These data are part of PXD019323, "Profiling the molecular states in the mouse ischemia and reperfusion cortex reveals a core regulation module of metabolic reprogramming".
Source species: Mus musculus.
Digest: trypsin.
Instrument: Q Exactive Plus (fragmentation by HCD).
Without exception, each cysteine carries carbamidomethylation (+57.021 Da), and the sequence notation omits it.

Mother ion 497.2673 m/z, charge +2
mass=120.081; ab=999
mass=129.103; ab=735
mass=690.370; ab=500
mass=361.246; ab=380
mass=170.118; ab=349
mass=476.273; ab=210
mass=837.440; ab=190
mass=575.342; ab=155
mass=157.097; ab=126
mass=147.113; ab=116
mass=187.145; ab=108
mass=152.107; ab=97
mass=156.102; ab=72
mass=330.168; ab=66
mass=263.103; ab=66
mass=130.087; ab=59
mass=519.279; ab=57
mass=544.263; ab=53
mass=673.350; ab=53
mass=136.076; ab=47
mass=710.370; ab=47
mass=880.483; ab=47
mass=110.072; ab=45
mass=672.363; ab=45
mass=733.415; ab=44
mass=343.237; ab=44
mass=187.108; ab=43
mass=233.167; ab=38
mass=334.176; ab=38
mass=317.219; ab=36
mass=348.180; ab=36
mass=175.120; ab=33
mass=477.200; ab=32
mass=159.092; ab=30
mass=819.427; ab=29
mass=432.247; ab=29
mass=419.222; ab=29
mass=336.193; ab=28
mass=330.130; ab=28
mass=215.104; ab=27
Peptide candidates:
1. GVFDVDK[hydroxyisobutyryl]K, strong
Calculated mass: 992.5179 Da | Precursor mass error: +2.2 ppm | Matched intensity: 76% | Bonds covered: 6 of 7 | Protein match: Succinyl-CoA:3-ketoacid coenzyme A transferase 1, mitochondrial (Oxct1, Q9D0K2) | Position in protein: 474-481 | Organism: Mus musculus | Precursor neutral mass: 992.520 Da | Order taken from the database: G1-V2
Peak annotations:
mz,ion
120.081,immonium F
129.103,a2+
690.370,y5+
361.246,y2+
476.273,y3+
837.440,y6+
575.342,y4+
157.097,b2+
147.113,y1+
330.168,int(DK[hydroxyisobutyryl])
263.103,int(FD)
130.087,y1-NH3+
544.263,int(DVDK[hydroxyisobutyryl])
672.363,y5-H2O+
343.237,y2-H2O+
187.108,int(DV-CO)
477.200,int(FDVD)
819.427,y6-H2O+
419.222,y6++
330.130,int(DVD)
215.104,int(DV)